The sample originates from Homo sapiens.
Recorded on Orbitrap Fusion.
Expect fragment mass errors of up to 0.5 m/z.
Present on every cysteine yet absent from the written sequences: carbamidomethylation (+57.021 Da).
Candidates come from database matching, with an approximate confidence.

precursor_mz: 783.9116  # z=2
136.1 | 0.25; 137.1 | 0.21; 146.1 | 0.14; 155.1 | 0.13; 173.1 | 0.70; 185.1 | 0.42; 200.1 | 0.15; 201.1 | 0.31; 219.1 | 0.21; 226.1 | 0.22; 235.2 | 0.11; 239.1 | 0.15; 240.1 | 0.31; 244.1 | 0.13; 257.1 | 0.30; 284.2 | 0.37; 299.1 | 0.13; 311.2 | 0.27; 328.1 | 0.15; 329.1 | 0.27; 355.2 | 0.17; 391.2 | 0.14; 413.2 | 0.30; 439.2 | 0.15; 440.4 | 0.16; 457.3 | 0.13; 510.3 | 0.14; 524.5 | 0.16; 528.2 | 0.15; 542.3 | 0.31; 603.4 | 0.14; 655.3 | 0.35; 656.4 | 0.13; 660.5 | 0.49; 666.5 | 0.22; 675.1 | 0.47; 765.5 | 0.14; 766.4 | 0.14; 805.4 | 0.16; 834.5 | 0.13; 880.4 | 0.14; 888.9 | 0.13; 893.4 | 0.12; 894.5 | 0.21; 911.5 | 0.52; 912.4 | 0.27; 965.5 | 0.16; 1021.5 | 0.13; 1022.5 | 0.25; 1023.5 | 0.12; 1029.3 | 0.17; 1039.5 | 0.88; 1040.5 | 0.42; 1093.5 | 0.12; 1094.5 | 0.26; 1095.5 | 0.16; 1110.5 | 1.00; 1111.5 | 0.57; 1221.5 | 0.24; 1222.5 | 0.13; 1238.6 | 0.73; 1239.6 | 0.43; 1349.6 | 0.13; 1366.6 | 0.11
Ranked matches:
* SLQQAQQQLEEVR[Label:13C(6)15N(4)] [near certain, 99%]
PTMs: a heavy SILAC label on R13
Formula: C58[13C]6H109N17[15N]4O24
Theoretical neutral mass: 1565.8037 Da
Mass error: +3.2 ppm
Explained intensity: 58%
Source protein: Differentially expressed in FDCP 6 homolog (DEF6, Q9H4E7)
Residues: 504-516
Taxon: Homo sapiens
Ion assignments: 173.1 [a2+]; 185.1 [y1+]; 201.1 [b2+]; 284.2 [y2+]; 311.2 [b3-H2O+]; 329.1 [b3+]; 413.2 [y3+]; 439.2 [b4-H2O+]; 457.3 [b4+]; 510.3 [b5-H2O+]; 528.2 [b5+]; 542.3 [y4+]; 655.3 [y5+]; 894.5 [b8-H2O+ or y7-NH3+]; 911.5 [y7+]; 912.4 [b8+]; 1021.5 [y8-H2O+]; 1022.5 [y8-NH3+]; 1023.5 [y8-NH3+ isotope]; 1039.5 [y8+]; 1040.5 [y8+ isotope]; 1093.5 [y9-NH3+]; 1110.5 [y9+]; 1111.5 [y9+ isotope]; 1238.6 [y10+]; 1239.6 [y10+ isotope]; 1366.6 [y11+]